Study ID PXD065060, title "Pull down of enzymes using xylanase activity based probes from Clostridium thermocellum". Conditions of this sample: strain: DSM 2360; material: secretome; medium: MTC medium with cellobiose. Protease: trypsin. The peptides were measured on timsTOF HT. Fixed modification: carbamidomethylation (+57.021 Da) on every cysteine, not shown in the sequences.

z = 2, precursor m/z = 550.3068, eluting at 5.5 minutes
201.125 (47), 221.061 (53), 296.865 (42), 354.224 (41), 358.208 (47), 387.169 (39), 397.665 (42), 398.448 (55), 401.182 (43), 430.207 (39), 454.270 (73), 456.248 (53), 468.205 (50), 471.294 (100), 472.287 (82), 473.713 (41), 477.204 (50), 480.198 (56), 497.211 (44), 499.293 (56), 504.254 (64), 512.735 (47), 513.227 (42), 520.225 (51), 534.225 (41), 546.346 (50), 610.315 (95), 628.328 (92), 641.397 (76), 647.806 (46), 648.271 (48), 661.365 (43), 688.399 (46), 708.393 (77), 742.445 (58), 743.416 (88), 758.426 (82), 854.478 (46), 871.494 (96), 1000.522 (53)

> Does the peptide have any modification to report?
No modification to report.

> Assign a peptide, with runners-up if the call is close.
VEETGLNIPK [confident, 99%]

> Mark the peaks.
201.125: a2 | 454.270: y4-17 | 471.294: y4 | 641.397: y6 | 742.445: y7 | 871.494: y8 | 1000.522: y9

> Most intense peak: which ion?
The signal at m/z 471.294 is annotated y4: the last 4 residues (NIPK), charge 1+.

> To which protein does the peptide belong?
Aminoglycoside phosphotransferase (Cthe_0424, A3DCI3), residues 45 to 54.

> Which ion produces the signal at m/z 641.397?
That's y6 at m/z 641.397, in other words the last 6 residues (GLNIPK), charge 1+.